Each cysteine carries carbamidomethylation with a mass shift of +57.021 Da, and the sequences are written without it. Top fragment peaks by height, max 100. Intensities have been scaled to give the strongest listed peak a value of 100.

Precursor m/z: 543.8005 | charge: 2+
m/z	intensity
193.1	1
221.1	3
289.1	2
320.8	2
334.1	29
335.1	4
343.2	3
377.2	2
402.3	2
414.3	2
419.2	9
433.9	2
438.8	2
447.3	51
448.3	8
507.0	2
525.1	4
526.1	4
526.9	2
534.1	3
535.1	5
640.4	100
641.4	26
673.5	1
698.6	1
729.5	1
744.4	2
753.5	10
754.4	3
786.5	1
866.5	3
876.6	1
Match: GYLLPEAPAR
Estimated probability: 99%
PTMs: none
Calculated mass: 1085.5869 Da
Mass error: -0.5 ppm
Share of listed intensity explained: 88%
Bonds covered: 5 of 9
Observed mass: 1085.586 Da
Order not shown by the fragments: G1-Y2, P5-E6, P8-R10
Ions assigned: [(343.2, "y3"), (414.3, "y4"), (640.4, "y6"), (320.8, "y6²⁺"), (753.5, "y7"), (866.5, "y8"), (221.1, "b2"), (334.1, "b3"), (447.3, "b4"), (744.4, "b7"), (193.1, "a2"), (419.2, "a4"), (535.1, "precursor-H2O²⁺"), (448.3, "b4 13C"), (641.4, "y6 13C"), (754.4, "y7 13C")]

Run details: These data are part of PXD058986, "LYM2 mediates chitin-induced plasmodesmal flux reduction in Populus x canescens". The sample originates from Populus tremula x Populus alba. Sample details: strain: INRA 717-1B4; material: leaf; extract: chitin bead affinity pull-down, SDS-PAGE gel slice in-gel tryptic digest. The enzyme used for digestion was trypsin. Instrument | LTQ Orbitrap Velos. Fragments were measured at unit resolution, so match them within 0.5 m/z.